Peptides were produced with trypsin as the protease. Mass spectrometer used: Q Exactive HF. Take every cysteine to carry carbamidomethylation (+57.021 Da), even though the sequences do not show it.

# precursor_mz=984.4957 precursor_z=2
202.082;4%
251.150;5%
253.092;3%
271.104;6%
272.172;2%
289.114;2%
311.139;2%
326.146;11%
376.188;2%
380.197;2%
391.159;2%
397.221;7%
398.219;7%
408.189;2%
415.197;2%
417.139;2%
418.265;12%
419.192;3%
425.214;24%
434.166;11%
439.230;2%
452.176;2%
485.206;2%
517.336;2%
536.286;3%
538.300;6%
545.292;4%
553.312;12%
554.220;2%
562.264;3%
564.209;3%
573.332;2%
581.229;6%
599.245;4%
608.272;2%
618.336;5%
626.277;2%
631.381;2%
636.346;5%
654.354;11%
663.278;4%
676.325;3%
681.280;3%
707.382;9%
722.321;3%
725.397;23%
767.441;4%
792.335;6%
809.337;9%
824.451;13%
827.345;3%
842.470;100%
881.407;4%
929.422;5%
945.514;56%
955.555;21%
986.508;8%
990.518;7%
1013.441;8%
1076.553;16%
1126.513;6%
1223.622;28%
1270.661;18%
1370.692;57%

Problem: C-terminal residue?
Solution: It is valine (V).

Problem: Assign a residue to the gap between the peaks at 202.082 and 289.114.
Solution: That is a gap of 87.032, so it matches serine (S) (residue mass 87.032).

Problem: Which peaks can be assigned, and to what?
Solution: {"418.265": "y4", "517.336": "y5", "631.381": "y6", "842.470": "y8", "955.555": "y9", "202.082": "b2", "289.114": "b3", "452.176": "b4", "599.245": "b5", "1013.441": "b8", "1126.513": "b9", "271.104": "b3-H2O", "434.166": "b4-H2O", "581.229": "b5-H2O", "681.280": "b6-NH3", "809.337": "b7-H2O", "326.146": "int(PNN)", "376.188": "int(FVE)", "397.221": "int(WIP)", "415.197": "int(VEW)", "425.214": "int(PNNV)", "439.230": "int(IPNN)", "485.206": "int(SSYF)", "553.312": "int(PNNVK)", "562.264": "int(FVEW)", "654.354": "int(PNNVKT)"}

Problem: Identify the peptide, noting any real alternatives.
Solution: NSSYFVEWIPNNVKTAV
Reliability: 99%

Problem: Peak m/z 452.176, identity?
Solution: Peak m/z 452.176 -> b4: the first 4 residues (NSSY), charge 1+.